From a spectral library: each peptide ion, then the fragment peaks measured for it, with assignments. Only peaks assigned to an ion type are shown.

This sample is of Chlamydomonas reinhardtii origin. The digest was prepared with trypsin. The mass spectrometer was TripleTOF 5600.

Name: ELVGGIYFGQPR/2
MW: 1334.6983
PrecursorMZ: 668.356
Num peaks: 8
243.135 400 b2
255.147 200 y2-NH3
457.251 999 y4
604.313 200 y5
767.378 200 y6
937.478 200 y8
994.512 200 y9
1093.569 599 y10
Confidence: 98%